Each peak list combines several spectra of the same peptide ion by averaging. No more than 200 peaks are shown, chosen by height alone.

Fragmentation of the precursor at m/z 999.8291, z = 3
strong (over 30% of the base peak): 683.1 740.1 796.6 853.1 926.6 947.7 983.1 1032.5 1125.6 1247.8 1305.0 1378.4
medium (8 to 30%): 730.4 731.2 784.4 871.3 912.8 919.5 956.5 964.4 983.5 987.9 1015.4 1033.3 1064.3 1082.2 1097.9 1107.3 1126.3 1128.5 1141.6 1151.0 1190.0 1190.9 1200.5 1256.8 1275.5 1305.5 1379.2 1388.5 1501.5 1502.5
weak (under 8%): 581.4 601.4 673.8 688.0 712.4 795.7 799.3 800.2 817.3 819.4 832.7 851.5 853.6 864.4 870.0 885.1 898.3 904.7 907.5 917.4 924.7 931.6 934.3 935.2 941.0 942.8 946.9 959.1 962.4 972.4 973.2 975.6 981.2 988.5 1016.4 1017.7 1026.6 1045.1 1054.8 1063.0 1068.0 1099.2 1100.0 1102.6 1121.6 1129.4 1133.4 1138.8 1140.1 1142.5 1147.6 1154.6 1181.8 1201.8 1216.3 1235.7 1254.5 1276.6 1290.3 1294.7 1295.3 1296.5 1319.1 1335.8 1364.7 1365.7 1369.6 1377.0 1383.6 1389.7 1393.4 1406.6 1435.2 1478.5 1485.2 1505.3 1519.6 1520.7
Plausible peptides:
1. EIFNDESVVLFLLNPELDDFDETKR [0.99]
Chemical formula: C135H205N31O46
Bond coverage: 13 of 24
Matched peaks:
740.1	y12 2+
926.6	y15 2+
1378.4	y23 2+
1032.5	y17 2+
983.1	y16 2+
1125.6	y19 2+
796.6	y13 2+
853.1	y14 2+
1305.0	y22 2+
1247.8	y21 2+
1190.0	y20 2+
1082.2	y18 2+
919.5	y23 3+
1128.5	b10-H2O
1275.5	b11-H2O
1015.4	b9-H2O
730.4	b6-H2O
1129.4	b10-H2O M+1
1364.7	y11
1406.6	b12
1365.7	y11 M+1
934.3	b8

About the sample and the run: The sample was prepared from Schizosaccharomyces pombe. How were the ions fragmented? By CID. MS2 resolution: low (0.5 m/z tolerance).